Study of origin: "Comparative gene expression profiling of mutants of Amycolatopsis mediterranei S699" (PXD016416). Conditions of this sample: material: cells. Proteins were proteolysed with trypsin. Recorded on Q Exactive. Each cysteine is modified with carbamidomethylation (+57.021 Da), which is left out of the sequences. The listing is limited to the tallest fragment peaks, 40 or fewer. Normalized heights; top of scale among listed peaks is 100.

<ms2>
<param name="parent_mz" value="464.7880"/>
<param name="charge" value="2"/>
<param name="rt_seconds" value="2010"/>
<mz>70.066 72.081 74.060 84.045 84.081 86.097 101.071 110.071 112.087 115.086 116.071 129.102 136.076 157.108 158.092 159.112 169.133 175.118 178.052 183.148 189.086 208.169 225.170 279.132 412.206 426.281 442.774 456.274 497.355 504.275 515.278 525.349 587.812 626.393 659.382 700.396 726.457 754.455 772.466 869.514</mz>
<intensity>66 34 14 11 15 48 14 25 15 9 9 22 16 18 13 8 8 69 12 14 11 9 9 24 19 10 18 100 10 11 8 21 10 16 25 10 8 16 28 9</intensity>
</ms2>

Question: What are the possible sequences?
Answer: RIGVVTQR
How sure: 99%

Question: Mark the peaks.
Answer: 72.081 [V immonium], 74.060 [T immonium], 84.045 [Q-NH3 immonium], 86.097 [L/I immonium], 101.071 [Q immonium], 112.087 [R-NH3 immonium], 157.108 [y1-H2O], 158.092 [y1-NH3], 175.118 [y1], 426.281 [b4], 456.274 [precursor-NH3^2], 497.355 [a5], 525.349 [b5], 626.393 [b6], 659.382 [y6], 726.457 [a7], 754.455 [b7], 772.466 [y7]

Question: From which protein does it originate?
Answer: TrkA domain-containing protein (RAM_30780, A0A9R0P1Q1), residues 24 to 31.